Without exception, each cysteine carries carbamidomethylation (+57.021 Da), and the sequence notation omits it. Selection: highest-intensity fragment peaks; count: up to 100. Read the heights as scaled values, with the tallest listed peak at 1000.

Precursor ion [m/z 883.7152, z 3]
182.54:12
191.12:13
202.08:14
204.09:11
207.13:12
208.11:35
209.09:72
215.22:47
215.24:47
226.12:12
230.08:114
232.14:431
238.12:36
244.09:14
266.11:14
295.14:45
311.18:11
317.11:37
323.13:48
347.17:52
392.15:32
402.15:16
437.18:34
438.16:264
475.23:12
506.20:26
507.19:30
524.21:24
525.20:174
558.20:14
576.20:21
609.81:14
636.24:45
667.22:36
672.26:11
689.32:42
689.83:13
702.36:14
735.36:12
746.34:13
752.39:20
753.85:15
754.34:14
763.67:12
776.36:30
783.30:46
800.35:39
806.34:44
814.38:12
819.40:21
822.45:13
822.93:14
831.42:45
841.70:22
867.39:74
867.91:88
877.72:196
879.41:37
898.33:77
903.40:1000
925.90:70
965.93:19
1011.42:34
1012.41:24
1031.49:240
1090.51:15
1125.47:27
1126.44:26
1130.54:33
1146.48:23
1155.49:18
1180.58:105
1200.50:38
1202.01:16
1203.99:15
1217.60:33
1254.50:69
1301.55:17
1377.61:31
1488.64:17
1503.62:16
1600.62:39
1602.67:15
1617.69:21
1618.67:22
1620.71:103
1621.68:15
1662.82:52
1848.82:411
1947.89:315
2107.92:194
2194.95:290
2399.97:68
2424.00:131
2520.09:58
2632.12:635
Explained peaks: 232.14 is y2 +GR, 347.17 is y3 +N[+0.9840], 636.24 is y5 +CE, 806.34 is y7 +GI, 903.40 is y8 +P, 1031.49 is y9 +K, 1217.60 is y11 +SV, 1377.61 is y12 +C, 689.32 is y12^2, 1620.71 is y14 +NE, 867.39 is y15^2 +L, 1848.82 is y16 +D, 1947.89 is y17 +V, 2107.92 is y18 +C, 2194.95 is y19 +S, 1155.49 is y20^2 +D, 2424.00 is y22 +GG, 226.12 is b2 +QP, 965.93 is y17-NH3^2, 1146.48 is y20-H2O^2, 1203.99 is y22-NH3^2, 208.11 is b2-H2O, 209.09 is b2-NH3, 266.11 is b3-NH3, 323.13 is b4-NH3, 437.18 is b5-H2O, 438.16 is b5-NH3, 524.21 is b6-H2O, 525.20 is b6-NH3, 783.30 is b8-H2O, 898.33 is b9-H2O, 1011.42 is b10-H2O, 1012.41 is b10-NH3, 1125.47 is b11-H2O, 1126.44 is b11-NH3, 1254.50 is b12-H2O, 2399.97 is b22-H2O, 1200.50 is b22-H2O^2, 230.08 is int. GGD, 244.09 is int. NE, 317.11 is int. GGDS, 475.23 is int. CSVK, 672.26 is int. PGICEN[+0.9840]
Top hit: QPGGDSCVDLNECSVKPGICEN[+0.9840]GR (confidence 0.99)
Mods: deamidation on N22 | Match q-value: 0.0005 | Protein match: Fibrillin-1 (fbn1, A0AC58HW06) | Position in protein: 2324-2347 | Neutral mass: 2648.124 Da | Residues whose order the peaks leave open: Q1-P2, N11-E12, S14-V15, G18-I19, C20-E21, G23-R24

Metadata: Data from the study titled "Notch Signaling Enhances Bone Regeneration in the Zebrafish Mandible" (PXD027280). Taxonomy: Danio rerio. Recorded for this sample: material: regenerating mandible tissue. The protease used was trypsin. Spectra from Q Exactive HF. Multiply charged fragments may be listed at their singly charged m/z, since the data were charge-deconvoluted.